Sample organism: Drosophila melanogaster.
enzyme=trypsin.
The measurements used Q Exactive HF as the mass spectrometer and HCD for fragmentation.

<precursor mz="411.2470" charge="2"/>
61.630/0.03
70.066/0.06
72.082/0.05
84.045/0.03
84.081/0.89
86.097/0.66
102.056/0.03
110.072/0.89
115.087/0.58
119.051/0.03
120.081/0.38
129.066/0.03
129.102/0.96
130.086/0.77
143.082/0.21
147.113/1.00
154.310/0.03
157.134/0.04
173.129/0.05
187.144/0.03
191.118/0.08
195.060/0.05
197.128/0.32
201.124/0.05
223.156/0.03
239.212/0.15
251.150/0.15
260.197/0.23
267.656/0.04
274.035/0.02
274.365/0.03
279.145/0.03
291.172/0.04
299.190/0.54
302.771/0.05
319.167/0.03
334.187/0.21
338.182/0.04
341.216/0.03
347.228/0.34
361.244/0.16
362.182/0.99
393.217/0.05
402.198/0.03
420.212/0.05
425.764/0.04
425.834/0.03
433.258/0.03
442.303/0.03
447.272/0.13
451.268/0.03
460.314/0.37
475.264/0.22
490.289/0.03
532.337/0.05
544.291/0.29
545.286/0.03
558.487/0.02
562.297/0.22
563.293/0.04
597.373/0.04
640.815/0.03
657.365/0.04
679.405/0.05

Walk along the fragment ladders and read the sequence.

The precursor, m/z 411.2470 with charge state 2+, has neutral mass 820.479 Da.

Reading from the C-terminal end, the y series starts at water plus a proton (19.018):
y1 147.113: +128.095 = K
y2 260.197: +113.084 = L/I
y3 347.228: +87.031 = S
y4 460.314: +113.086 = L/I
y5 597.373: +137.059 = H
Delta (MH+ - last y): 224.11 = residues not identified by this step

Here is the b series, read from the N-terminus and starting from a proton (1.007):
b(n) 362.182: +361.175 = residues not identified by this step
b(n) 475.264: +113.082 = L/I
b(n) 562.297: +87.033 = S
Spacing between the final b ion and MH+ minus water: 241.18 = a gap that could be K + L/I

That gives <gap 224.11>HLSLK; these steps do not settle the rest. Read L as L or I.

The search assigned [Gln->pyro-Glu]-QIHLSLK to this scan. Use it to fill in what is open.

[Gln->pyro-Glu]-QI accounts for the 224.11 gap (calc. 224.116).
Peptide mass: 820.481 Da (calculated).

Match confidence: high
Identified fragments:
mz,ion
147.11,y1 +K
260.20,y2 +L
347.23,y3 +S
460.31,y4 +L
597.37,y5 +H
299.19,y5^2
362.18,b3 +[Gln->pyro-Glu]-QIH
475.26,b4 +L
562.30,b5 +S
129.10,y1-18
130.09,y1-17
442.30,y4-18
544.29,b5-18
84.05,a1
197.13,a2
334.19,a3
447.27,a4
173.13,internal LS-28
201.12,internal LS
223.16,internal IH-28
251.15,internal IH
338.18,internal HLS
451.27,internal IHLS
84.08,K-17 immonium
86.10,L/I immonium
110.07,H immonium